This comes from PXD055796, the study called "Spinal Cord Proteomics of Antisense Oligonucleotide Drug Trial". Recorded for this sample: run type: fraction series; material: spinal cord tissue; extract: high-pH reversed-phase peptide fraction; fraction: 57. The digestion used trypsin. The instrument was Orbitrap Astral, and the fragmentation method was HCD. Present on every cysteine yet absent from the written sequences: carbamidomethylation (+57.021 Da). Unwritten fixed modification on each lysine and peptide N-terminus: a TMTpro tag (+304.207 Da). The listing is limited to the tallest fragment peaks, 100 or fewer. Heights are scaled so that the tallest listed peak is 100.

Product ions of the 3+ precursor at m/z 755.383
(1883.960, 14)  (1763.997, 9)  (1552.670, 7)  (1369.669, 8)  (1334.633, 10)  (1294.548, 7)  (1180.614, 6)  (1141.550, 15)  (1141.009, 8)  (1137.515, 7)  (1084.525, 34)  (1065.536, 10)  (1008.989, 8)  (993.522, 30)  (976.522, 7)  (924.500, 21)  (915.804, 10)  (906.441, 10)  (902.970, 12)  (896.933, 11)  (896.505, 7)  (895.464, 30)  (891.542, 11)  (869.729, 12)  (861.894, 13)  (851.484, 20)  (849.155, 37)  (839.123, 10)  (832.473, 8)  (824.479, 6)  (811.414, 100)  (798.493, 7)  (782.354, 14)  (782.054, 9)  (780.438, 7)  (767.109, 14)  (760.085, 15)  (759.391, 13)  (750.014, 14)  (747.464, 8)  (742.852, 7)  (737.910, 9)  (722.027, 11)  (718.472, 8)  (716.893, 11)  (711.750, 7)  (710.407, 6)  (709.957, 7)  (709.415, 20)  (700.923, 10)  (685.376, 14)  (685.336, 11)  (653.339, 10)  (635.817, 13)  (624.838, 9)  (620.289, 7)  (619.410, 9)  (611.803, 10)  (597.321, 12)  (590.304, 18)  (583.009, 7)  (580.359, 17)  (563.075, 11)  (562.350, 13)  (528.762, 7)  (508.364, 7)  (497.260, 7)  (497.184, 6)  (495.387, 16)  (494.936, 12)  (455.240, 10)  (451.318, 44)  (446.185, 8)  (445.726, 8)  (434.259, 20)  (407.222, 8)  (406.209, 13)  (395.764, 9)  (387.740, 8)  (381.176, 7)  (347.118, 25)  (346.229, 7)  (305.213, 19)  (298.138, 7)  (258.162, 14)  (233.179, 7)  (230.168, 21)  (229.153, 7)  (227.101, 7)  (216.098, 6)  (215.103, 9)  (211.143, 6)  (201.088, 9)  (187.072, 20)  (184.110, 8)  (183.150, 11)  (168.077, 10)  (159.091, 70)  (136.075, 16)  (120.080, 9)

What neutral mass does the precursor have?
2263.127 Da, i.e. (m/z − 1.00728) × 3.

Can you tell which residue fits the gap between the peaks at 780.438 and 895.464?
The gap is 115.026, which matches aspartate (D), residue mass 115.027.

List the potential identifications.
EYVDICWVDAEEK, 99%

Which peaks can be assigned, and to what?
mz,ion
136.075,imm(Y)
159.091,imm(W)
305.213,tag ion
434.259,b1
446.185,int CWV
451.318,y1
562.350,y2-H2O
580.359,y2
597.321,b2
709.415,y3
780.438,y4
811.414,b4
895.464,y5
896.505,a5
924.500,b5
976.522,y6-H2O
1084.525,b6
1180.614,y7
1369.669,b8

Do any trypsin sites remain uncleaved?
It has none.

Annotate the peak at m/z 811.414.
The peak at m/z 811.414 comes from b4, that is, the first 4 residues (EYVD), charge 1+.

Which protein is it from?
Zinc finger FYVE domain-containing protein 16 (ZFYVE16, Q7Z3T8), residues 1380 to 1392.